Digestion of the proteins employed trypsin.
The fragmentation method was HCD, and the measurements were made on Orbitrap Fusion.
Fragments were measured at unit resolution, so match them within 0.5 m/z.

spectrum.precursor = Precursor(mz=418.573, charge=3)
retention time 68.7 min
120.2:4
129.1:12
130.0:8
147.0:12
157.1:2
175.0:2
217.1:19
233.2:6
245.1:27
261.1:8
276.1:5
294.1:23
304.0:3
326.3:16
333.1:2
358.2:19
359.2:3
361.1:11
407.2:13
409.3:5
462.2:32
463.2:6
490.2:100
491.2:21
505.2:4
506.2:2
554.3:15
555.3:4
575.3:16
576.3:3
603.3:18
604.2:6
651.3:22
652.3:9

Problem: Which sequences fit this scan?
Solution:
1. RFGELPFLFK [0.99]

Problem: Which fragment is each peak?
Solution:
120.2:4 ?
129.1:12 a1 or y1-H2O
130.0:8 ?
147.0:12 y1
157.1:2 ?
175.0:2 ?
217.1:19 ?
233.2:6 ?
245.1:27 ?
261.1:8 ?
276.1:5 ?
294.1:23 y2
304.0:3 b2
326.3:16 y5^2
333.1:2 a3
358.2:19 ?
359.2:3 ?
361.1:11 b3
407.2:13 y3
409.3:5 ?
462.2:32 a4
463.2:6 ?
490.2:100 b4
491.2:21 b4 iso1
505.2:4 ?
506.2:2 ?
554.3:15 y4
555.3:4 y4 iso1
575.3:16 ?
576.3:3 ?
603.3:18 b5
604.2:6 b5 iso1
651.3:22 y5
652.3:9 y5 iso1

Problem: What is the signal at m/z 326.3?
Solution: Assignment for m/z 326.3: y5^2, i.e. the last 5 residues (PFLFK), charge 2+.